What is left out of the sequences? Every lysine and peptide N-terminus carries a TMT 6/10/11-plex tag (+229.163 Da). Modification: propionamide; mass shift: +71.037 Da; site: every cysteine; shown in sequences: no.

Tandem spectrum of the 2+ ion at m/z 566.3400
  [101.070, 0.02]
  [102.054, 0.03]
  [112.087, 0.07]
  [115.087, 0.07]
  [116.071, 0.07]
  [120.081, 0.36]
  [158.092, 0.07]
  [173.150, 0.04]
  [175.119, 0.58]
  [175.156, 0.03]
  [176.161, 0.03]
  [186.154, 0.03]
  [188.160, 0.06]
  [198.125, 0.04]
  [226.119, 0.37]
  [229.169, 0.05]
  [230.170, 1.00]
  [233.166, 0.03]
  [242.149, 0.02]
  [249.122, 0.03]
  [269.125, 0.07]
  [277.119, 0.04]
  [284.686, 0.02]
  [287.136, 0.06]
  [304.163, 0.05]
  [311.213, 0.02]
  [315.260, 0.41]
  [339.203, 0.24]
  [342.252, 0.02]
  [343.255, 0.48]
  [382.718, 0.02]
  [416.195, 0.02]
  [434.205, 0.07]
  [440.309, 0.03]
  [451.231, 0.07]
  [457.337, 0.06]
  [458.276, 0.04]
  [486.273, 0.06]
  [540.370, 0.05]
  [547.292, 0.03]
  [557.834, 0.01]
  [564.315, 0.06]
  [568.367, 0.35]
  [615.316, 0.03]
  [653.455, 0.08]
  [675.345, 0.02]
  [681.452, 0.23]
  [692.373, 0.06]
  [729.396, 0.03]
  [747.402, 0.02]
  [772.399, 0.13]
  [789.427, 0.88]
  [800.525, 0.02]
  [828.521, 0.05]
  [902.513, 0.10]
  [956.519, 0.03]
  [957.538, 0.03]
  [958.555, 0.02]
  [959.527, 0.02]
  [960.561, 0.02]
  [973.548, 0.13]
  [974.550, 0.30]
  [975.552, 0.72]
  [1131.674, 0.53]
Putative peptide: LPQLFER
Reliability: very high, 99%
Calculated mass: 1130.6651 Da
Error: +0.3 ppm
Matched intensity: 76%
Protein match: Adenylate cyclase type 9 (Adcy9, P51830)
Position in protein: 79-85
Protein's organism: Mus musculus
Neutral mass: 1130.665 Da
Explained peaks: 230.170 intact tag | 789.427 y6 | 175.119 y1 | 1131.674 precursor | 343.255 b1 | 315.260 a1 | 226.119 int(PQ) | 120.081 imm(F) | 568.367 b3 | 339.203 int(PQL) | 681.452 b4 | 772.399 y6-NH3 | 653.455 a4 | 158.092 y1-NH3 | 112.087 imm(R-NH3) | 434.205 y3-NH3 | 451.231 y3 | 564.315 y4 | 692.373 y5 | 486.273 int(PQLF) | 287.136 y2-NH3 | 540.370 a3 | 828.521 b5 | 304.163 y2 | 198.125 int(PQ-CO) | 277.119 int(FE) | 440.309 b2 | 615.316 int(PQLFE) | 249.122 int(FE-CO) | 547.292 y4-NH3 | 102.054 imm(E) | 675.345 y5-NH3 | 101.070 imm(Q) | 242.149 int(QL) | 800.525 a5

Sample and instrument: Organism of origin: Mus musculus. Experimental condition: material: brain myelin; mixed conditions: wild type and FA2H knockout at 6, 13 and 17 months. Protein cleavage by trypsin. The experiment used LTQ Orbitrap Velos as its mass spectrometer. The peak lists were processed by MaxQuant, which moves fragments of known charge to their 1+ m/z.